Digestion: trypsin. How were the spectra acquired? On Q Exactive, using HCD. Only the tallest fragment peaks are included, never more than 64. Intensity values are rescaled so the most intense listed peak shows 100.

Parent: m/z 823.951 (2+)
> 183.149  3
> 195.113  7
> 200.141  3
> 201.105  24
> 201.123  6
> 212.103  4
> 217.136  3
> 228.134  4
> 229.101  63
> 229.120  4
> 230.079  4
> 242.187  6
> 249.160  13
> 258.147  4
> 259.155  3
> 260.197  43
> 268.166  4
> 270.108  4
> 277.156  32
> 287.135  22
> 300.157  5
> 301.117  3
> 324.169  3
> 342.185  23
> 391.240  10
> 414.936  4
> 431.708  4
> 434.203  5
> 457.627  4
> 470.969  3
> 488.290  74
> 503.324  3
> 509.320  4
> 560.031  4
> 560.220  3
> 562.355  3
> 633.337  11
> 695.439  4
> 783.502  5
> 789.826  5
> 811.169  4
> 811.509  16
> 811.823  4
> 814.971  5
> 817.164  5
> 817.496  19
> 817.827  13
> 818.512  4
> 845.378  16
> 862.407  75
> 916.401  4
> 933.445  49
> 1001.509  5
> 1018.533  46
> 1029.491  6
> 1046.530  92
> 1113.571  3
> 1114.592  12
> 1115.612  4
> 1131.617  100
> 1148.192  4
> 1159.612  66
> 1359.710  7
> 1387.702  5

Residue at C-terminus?
Lysine (K)

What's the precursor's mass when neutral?
With 1.00728 as the proton mass, (m/z − 1.00728) × 2 = 1645.887 Da.

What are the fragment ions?
y2 +LK = 260.197; y3 +M = 391.240; y4 +P = 488.290; b5 = 633.337; b8 +GGD = 862.407; b8^2 = 431.708; b9 +A = 933.445; b10 +L = 1046.530; b11 +I = 1159.612; b13 +PM = 1387.702; y2-18 = 242.187; b8-17 = 845.378; a10 = 1018.533; a11 = 1131.617; a13 = 1359.710; int PM-28 = 201.105; int SL = 201.123; int PM = 229.101; int GGD = 230.079; int LEG = 300.157; int GGDA = 301.117; int IPM = 342.185

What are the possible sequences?
RFSLEGGDALIPMLK
Reliability: 99%

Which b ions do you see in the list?
b5, b8, b9, b10, b11 and b13.